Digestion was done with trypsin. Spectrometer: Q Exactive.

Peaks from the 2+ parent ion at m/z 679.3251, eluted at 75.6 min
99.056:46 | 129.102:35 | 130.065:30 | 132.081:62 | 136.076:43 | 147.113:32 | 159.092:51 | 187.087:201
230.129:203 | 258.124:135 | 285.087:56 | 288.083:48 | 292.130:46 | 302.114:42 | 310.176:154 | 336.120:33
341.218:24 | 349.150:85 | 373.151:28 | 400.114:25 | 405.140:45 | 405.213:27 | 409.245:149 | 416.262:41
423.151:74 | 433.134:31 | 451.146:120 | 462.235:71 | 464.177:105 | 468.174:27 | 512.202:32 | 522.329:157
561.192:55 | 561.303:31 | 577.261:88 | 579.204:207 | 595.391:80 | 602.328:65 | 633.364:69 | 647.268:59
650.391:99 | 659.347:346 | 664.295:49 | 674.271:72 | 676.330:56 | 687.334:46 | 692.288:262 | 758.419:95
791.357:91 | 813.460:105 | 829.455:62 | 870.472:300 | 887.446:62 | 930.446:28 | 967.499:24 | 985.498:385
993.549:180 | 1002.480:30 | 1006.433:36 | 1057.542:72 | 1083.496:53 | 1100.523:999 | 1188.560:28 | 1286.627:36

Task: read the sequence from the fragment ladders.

The precursor m/z of 679.3251 at charge 2+ translates to a neutral mass of 1356.636 Da.

y ladder, read from the C-terminal end, beginning with water plus a proton (19.018):
y1 147.113: +128.095 = K
y2 310.176: +163.063 = Y
y3 409.245: +99.069 = V
y4 522.329: +113.084 = L/I
y5 650.391: +128.062 = Q
y7 870.472: +220.081 = possibly G + Y (order not shown)
y8 985.498: +115.026 = D
y9 1100.523: +115.025 = D
Going from the last y ion to the whole peptide (MH+): 257.12 = possibly A + W, or E + K, or E + Q (order not shown)

The b-ion series, read from the N-terminus, with a start of 1.007 (one proton):
b2 258.124: +257.117 = possibly A + W, or E + Q (order not shown)
b3 373.151: +115.027 = D

So far the sequence reads [257.117]DD[220.081]QLVYK, with masses in place of the unread parts. L = Leu or Ile.

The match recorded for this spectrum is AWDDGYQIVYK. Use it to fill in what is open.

AW accounts for the 257.117 gap (calc. 257.116).
GY accounts for the 220.081 gap (calc. 220.085).
Whole peptide: calculated 1356.635 Da, measured 1356.636.

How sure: 99%
Peak identities:
1100.523: y9
985.498: y8
870.472: y7
230.129: a2
522.329: y4
310.176: y2
409.245: y3
258.124: b2
451.146: int(DDGY)
464.177: int(DGYQ)
650.391: y5
349.150: int(GYQ)
462.235: int(GYQI)
633.364: y5-17
1083.496: y9-17
159.092: Imm-W
288.083: int(DDG)
292.130: int(YQ)
136.076: Imm-Y
302.114: int(WD)
129.102: y1-18
336.120: int(DGY)
147.113: y1
373.151: b3
405.213: int(YQI)
341.218: int(QIV)